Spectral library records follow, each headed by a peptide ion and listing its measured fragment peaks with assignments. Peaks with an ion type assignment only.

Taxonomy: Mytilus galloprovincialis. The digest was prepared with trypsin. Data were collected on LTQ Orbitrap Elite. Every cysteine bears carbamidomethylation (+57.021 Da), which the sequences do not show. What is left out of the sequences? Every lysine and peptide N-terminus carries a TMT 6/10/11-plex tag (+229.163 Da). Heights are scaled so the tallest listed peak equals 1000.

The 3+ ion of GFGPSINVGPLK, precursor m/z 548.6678
(120.081 159) "imm F"
(230.171 252) "whole tag"
(376.276 453) "y1"
(489.361 139) "y2"
(586.415 723) "y3"
(643.436 689) "y4"
(647.373 138) "a5"
(657.357 407) "b5-H2O"
(675.366 1000) "b5"
(902.491 205) "b7"
Match confidence: 99%

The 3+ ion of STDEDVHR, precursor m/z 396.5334
(102.054 414) "imm E"
(110.071 417) "imm H"
(158.092 56) "y1-NH3"
(175.119 523) "y1"
(209.139 42) "internal VH-CO"
(230.170 347) "whole tag"
(237.134 53) "internal VH"
(289.208 81) "a1"
(294.167 42) "y2-H2O"
(295.151 147) "y2-NH3"
(312.178 540) "y2"
(317.202 243) "b1"
(390.254 108) "a2"
(400.239 119) "b2-H2O"
(411.247 372) "y3"
(418.250 304) "b2"
(509.247 49) "y4-NH3"
(526.274 255) "y4"
(533.277 1000) "b3"
(634.325 96) "a4"
(637.306 112) "y5-H2O"
(655.316 66) "y5"
(662.319 176) "b4"
(759.333 93) "b5-H2O"
(770.338 43) "y6"
(777.346 314) "b5"
Match confidence: 99%